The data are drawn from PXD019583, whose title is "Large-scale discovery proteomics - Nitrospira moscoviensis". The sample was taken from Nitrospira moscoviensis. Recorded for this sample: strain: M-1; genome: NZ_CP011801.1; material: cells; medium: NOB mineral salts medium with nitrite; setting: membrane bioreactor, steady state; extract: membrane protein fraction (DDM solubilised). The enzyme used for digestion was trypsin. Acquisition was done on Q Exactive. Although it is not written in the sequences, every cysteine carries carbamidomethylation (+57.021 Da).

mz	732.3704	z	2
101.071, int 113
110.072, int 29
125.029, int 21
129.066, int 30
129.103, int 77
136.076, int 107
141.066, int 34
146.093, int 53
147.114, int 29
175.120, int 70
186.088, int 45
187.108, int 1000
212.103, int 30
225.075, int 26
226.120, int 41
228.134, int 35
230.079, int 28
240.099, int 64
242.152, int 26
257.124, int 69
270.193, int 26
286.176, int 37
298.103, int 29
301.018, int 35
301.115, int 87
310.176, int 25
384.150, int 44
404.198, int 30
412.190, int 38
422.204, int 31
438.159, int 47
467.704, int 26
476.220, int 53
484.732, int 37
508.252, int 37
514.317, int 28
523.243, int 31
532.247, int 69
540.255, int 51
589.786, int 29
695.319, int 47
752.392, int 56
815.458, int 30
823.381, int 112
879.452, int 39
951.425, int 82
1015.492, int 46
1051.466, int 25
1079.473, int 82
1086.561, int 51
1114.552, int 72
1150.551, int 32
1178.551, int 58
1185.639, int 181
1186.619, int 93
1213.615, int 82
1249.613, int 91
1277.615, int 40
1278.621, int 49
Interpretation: LRDM[Oxidation]YQQQVVPA
Certainty: confident
Modifications: oxidation on M4; Elemental formula: C63H102N18O20S; Theoretical neutral mass: 1462.7238 Da; Intensity explained: 56%; Cleavages seen: 8 of 11; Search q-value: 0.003; Species: Nitrospira moscoviensis; Termini: one end was not made by the enzyme; Order not fixed by the main ion series: L1-R2, D3-M4, P11-A12
Ions assigned: y2 187.108 | y3 286.176 | b2 270.193 | b4 532.247 | b5 695.319 | b6 823.381 | b6^2 412.190 | b7 951.425 | b7^2 476.220 | b8 1079.473 | b8^2 540.255 | b9 1178.551 | b9^2 589.786 | b10 1277.615 | y7-NH3 752.392 | b7-NH3^2 467.704 | b8-CH4SO 1015.492 | QV internal 228.134 | QQ internal 257.124 | immonium Q 101.071 | immonium Y 136.076 | b10 iso1 1278.621